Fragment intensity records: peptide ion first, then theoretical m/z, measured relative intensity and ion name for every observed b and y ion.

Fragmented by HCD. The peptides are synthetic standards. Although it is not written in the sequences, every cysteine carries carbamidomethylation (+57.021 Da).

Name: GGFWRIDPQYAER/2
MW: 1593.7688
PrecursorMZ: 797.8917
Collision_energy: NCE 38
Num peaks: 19
175.119 25 y1
262.119 4 b3
304.162 2 y2
375.199 3 y3
448.198 4 b4
529.264 2 b9++
538.262 3 y4
604.299 11 b5
666.321 1 y5
667.336 1 y10++
717.383 2 b6
763.373 100 y6
832.410 65 b7
878.400 5 y7
929.463 1 b8
991.484 6 y8
1057.521 7 b9
1220.585 2 b10
1420.664 2 b12

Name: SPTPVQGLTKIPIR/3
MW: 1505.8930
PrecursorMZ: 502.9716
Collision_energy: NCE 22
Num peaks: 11
185.092 12 b2
286.140 9 b3
385.256 6 y3
449.298 1 y8++
498.340 2 y4
513.327 4 y9++
562.861 6 y10++
611.388 100 y11++
661.911 41 y12++
710.438 2 y13++
727.482 2 y6

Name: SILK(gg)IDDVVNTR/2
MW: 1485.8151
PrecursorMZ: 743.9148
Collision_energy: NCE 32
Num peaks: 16
175.119 5 y1
201.123 24 b2
276.167 4 y2
314.207 6 b3
390.210 10 y3
489.278 10 y4
556.345 10 b4
587.315 18 y9++
588.346 16 y5
643.857 21 y10++
669.429 4 b5
703.373 19 y6
818.400 65 y7
931.484 100 y8
1173.622 30 y9
1286.706 14 y10